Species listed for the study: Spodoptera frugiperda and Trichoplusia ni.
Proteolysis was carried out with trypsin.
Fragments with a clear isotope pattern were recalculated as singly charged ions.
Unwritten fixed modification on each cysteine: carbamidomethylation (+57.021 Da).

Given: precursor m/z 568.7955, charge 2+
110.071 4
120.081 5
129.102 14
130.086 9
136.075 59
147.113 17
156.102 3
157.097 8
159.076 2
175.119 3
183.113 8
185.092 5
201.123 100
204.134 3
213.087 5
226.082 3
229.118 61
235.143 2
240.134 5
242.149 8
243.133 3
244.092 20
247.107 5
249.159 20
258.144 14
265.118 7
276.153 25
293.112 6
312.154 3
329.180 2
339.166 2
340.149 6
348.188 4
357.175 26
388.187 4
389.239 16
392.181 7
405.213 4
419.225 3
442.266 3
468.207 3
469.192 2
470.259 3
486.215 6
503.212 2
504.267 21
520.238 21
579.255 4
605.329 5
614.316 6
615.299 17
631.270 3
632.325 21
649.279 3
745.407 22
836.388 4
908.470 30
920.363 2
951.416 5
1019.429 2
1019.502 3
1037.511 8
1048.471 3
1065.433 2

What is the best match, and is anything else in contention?
VEYLQDIEK
Confidence in the match: near certain

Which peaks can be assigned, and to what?
y(1)-H2O+	129.102
y(1)-NH3+	130.086
immonium Y	136.075
y(1)+	147.113
a(2)+	201.123
b(2)+	229.118
internal LQ	242.149
internal IE	243.133
internal QD	244.092
y(2)-H2O+	258.144
internal EY-CO	265.118
y(2)+	276.153
internal EY	293.112
internal LQD	357.175
y(3)+	389.239
b(3)+	392.181
internal YLQ	405.213
internal LQDI	470.259
internal QDIE	486.215
y(4)+	504.267
internal YLQD	520.238
y(5)-H2O+	614.316
y(5)-NH3+	615.299
y(5)+	632.325
y(6)+	745.407
y(7)+	908.470
y(8)-H2O+	1019.502
y(8)+	1037.511

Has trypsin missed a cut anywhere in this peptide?
There are none.

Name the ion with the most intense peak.
m/z 201.123 = a(2)+; the first 2 residues (VE), charge 1+, minus CO.

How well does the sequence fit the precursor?
theoretical_mz=568.7953; error=+0.3 ppm.